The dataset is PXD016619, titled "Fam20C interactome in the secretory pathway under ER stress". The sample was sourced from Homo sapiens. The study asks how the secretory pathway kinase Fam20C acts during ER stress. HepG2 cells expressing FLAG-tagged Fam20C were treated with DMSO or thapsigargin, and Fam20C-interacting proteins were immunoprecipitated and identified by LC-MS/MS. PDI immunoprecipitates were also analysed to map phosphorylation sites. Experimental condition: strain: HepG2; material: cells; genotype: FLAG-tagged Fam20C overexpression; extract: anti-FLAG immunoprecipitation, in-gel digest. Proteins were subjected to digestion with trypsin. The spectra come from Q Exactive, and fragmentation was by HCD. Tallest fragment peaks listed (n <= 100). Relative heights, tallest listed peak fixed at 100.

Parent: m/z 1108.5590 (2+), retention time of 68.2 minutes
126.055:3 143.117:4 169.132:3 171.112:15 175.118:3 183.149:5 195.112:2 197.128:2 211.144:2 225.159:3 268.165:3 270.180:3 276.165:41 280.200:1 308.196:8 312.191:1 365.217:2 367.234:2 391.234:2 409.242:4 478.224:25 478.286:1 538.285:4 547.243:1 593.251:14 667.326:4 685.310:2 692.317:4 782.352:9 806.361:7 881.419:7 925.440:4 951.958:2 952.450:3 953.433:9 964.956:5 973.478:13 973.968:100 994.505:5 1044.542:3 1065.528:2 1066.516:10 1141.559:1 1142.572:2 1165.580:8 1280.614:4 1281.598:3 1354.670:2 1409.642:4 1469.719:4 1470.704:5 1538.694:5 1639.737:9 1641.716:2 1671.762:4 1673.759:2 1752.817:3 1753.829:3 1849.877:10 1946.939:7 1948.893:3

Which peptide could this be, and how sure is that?
VAVPPLTEEDVLFNVN[+0.9840]SDTR, very strong, 99%

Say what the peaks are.
143.117 a2; 169.132 VP-CO internal; 171.112 b2; 175.118 y1; 183.149 PL-CO internal; 195.112 PP internal; 197.128 VP internal; 211.144 PL internal; 268.165 AVP internal; 270.180 b3; 276.165 y2; 308.196 PPL internal; 312.191 PLT internal; 365.217 AVPP internal; 367.234 b4; 409.242 PPLT internal; 478.224 y4; 538.285 PPLTE internal; 593.251 y5; 667.326 PPLTEE internal; 692.317 y6; 806.361 y7; 925.440 y16++; 953.433 y8; 964.956 y17-H2O++; 973.968 y17++; 1066.516 y9; 1165.580 y10; 1280.614 y11; 1409.642 y12; 1538.694 y13; 1639.737 y14; 1752.817 y15; 1753.829 y15 13C; 1849.877 y16; 1946.939 y17

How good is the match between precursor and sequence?
Using the theoretical m/z of 1108.5577, one obtains an error of +1.2 ppm.